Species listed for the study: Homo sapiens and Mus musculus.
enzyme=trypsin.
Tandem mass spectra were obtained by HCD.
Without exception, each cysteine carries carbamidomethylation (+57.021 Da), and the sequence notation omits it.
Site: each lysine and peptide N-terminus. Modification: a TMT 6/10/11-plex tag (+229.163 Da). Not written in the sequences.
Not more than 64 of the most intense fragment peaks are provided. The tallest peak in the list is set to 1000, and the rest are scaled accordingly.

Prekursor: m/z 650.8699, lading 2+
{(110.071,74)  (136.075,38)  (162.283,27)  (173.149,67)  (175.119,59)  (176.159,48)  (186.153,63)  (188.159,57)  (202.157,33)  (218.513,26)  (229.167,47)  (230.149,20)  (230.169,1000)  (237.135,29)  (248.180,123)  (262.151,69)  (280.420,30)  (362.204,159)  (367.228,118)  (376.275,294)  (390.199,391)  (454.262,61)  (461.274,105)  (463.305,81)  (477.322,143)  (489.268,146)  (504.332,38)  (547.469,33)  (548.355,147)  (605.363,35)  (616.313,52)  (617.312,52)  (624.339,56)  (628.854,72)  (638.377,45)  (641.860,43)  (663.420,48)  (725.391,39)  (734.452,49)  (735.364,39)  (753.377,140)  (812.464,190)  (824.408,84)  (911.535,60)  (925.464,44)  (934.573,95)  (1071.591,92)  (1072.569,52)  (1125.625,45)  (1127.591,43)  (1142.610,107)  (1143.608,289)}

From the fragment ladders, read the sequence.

Since the precursor at m/z 650.8699 has charge 2+, its neutral mass is 1299.725 Da.

Stepping through the y ions from the C-terminus, beginning from water plus a proton (19.018):
y1 376.275: +357.257 = K(+229.16)
y2 477.322: +101.047 = T
y3 548.355: +71.033 = A
y5 812.464: +264.109 = possibly T + Y (order not shown)
y6 911.535: +99.071 = V
Last y -> MH+ (whole peptide): 389.20 = C(+57.02) with the terminal +229.16

The b series is read from the N-terminus and starts from a proton (1.007):
b1 390.199: +389.192 = C(+57.02) with the terminal +229.16
b2 489.268: +99.069 = V
b4 753.377: +264.109 = possibly T + Y (order not shown)
b5 824.408: +71.031 = A
b6 925.464: +101.056 = T
Step from the final b ion to the whole peptide (MH+ - H2O): 357.26 = K(+229.16)

These singly charged ions give only part of the sequence: CV[gap 264.109]ATK.

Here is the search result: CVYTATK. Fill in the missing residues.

The gap of 264.109 is YT, calculated 264.111.
Its calculated mass is 1299.726 Da, and the precursor gives 1299.725.

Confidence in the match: firm
Ion assignments: [(230.17, "intact tag"), (390.20, "b1"), (376.28, "y1"), (812.46, "y5"), (362.20, "a1"), (548.36, "y3"), (489.27, "b2"), (477.32, "y2"), (753.38, "b4"), (461.27, "a2"), (824.41, "b5"), (911.54, "y6"), (624.34, "a3"), (925.46, "b6"), (641.86, "parent-H2O++"), (735.36, "b4-H2O"), (136.08, "Imm-Y")]